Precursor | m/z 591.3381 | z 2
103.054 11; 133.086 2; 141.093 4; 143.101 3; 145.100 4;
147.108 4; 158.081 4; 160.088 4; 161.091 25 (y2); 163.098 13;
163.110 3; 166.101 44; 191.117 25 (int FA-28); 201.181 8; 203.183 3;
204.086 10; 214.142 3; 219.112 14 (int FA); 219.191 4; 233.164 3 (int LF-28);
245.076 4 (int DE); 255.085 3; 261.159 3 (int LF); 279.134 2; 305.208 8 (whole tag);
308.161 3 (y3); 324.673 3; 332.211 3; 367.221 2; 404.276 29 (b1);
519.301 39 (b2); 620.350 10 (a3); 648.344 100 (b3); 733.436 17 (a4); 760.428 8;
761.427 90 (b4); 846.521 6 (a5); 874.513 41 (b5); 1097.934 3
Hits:
  [+304.2054]-VDELLFAA	0.99
Molecular formula: C48[13C]7H88N11[15N]O16; Error: -2.5 ppm; Intensity explained: 74%; Cleavages seen: 6 of 7; Cleavage: one end was not made by the enzyme

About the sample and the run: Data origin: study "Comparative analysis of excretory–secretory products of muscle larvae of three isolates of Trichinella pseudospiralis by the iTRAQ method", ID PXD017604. The specimen is from Trichinella pseudospiralis. Excretory-secretory products of muscle larvae from three geographic isolates of Trichinella pseudospiralis (Russia, USA, Australia) were compared by iTRAQ-based quantitative proteomics. Each isolate was labelled with two iTRAQ channels, and all six were pooled, so every run holds all isolates. Conditions of this sample: material: excretory-secretory products of muscle larvae; time: muscle larva stage; isolates mixed: USA, Australia, Russia (2 channels each). Digestion: trypsin. Spectra from Q Exactive.